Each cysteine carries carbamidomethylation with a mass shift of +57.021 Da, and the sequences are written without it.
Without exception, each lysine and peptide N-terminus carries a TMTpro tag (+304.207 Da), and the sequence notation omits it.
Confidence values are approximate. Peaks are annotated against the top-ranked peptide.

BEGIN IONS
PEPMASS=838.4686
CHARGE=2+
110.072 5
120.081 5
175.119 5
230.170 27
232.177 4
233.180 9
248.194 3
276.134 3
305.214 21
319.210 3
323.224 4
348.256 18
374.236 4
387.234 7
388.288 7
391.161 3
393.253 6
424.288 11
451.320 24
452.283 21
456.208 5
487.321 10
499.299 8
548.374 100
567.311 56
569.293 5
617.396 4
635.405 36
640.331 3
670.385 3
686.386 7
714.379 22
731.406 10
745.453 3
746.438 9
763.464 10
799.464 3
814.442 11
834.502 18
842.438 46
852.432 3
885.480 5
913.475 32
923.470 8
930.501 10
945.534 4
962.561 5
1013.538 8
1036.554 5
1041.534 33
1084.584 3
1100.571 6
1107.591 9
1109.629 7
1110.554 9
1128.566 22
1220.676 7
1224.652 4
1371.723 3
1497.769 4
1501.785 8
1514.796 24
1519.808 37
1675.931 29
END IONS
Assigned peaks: 451.320 -> y1 +K, 548.374 -> y2 +P, 635.405 -> y3 +S, 763.464 -> y4 +Q, 834.502 -> y5 +A, 962.561 -> y6 +Q, 1109.629 -> y7 +F, 1224.652 -> y8 +D, 452.283 -> b1 +F, 567.311 -> b2 +D, 714.379 -> b3 +F, 842.438 -> b4 +Q, 913.475 -> b5 +A, 1041.534 -> b6 +Q, 1128.566 -> b7 +S, 617.396 -> y3-18, 745.453 -> y4-18, 746.438 -> y4-17, 945.534 -> y6-17, 1110.554 -> b7-18, 424.288 -> a1, 686.386 -> a3, 814.442 -> a4, 885.480 -> a5, 1013.538 -> a6, 1100.571 -> a7, 1675.931 -> parent, 276.134 -> FQ internal, 391.161 -> DFQ internal, 120.081 -> imm(F), 305.214 -> tag ion
Interpretation: FDFQAQSPK, probability 0.99
Modifications: only the fixed ones
Chemical formula: C65[13C]14H120N14[15N]4O21
Calculated monoisotopic mass: 1674.9227 Da
Mass error: -0.0 ppm
Share of listed intensity explained: 68%
Cleavages seen: 8 of 8
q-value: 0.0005
Protein match: Vinexin (SORBS3, O60504)
Position in protein: 389-397
Species: Homo sapiens
Precursor neutral mass: 1674.923 Da

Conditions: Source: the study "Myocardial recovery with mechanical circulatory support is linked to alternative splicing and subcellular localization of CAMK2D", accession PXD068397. The sample derives from Homo sapiens. Protein digestion was performed with trypsin. These spectra were measured on Q Exactive HF-X. Fragment peaks have been charge-reduced to 1+ wherever their charge could be determined.